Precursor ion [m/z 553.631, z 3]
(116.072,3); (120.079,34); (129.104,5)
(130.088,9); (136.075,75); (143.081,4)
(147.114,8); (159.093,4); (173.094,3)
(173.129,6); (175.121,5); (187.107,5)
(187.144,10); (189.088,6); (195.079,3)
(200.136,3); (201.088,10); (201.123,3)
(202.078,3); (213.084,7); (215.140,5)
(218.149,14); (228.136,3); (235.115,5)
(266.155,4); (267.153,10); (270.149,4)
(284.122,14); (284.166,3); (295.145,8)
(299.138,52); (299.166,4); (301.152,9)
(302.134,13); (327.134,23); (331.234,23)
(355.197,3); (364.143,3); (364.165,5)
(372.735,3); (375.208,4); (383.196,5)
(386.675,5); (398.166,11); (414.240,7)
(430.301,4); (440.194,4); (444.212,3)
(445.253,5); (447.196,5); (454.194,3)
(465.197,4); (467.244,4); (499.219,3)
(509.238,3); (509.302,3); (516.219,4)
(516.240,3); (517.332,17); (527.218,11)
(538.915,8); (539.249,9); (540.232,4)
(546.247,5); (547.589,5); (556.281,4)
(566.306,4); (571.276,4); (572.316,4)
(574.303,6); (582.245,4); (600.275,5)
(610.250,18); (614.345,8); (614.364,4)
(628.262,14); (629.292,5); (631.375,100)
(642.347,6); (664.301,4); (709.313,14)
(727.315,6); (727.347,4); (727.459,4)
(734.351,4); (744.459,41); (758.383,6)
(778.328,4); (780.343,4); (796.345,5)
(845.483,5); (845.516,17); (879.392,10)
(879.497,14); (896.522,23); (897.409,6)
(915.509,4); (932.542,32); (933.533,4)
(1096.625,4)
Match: YYAETVSTLNSVLAK
ID confidence: 99%
Other contenders: n/a
Mods: none
Calculated mass: 1657.8563 Da
Matched intensity: 63%
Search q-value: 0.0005
Annotation: {"130.088": "y1-NH3", "136.075": "Imm-Y", "147.114": "y1", "173.094": "int AE-CO", "187.107": "int VS", "187.144": "int TL-CO", "189.088": "int ST", "201.088": "int AE", "201.123": "y2-NH3", "215.140": "int TL", "218.149": "y2", "228.136": "int LN", "284.122": "int AET-H2O", "299.138": "a2", "301.152": "int NSV", "302.134": "int AET", "327.134": "b2", "331.234": "y3", "372.735": "y7^2+", "398.166": "b3", "430.301": "y4", "465.197": "int YAET", "499.219": "a4", "517.332": "y5", "527.218": "b4", "610.250": "b5-H2O", "614.345": "y6-NH3", "628.262": "b5", "631.375": "y6", "709.313": "b6-H2O", "744.459": "y7", "796.345": "b7-H2O", "845.516": "y8", "897.409": "b8-H2O", "915.509": "y9-NH3", "932.542": "y9"}

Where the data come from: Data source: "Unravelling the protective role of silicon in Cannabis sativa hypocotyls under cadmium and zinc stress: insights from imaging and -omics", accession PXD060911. Material from Cannabis sativa was analysed. Sample details: material: hypocotyl; treatment: cadmium + silicon. The protein sample was treated with trypsin for digestion. The mass spectrometer used was TripleTOF 6600, with CID as the fragmentation method.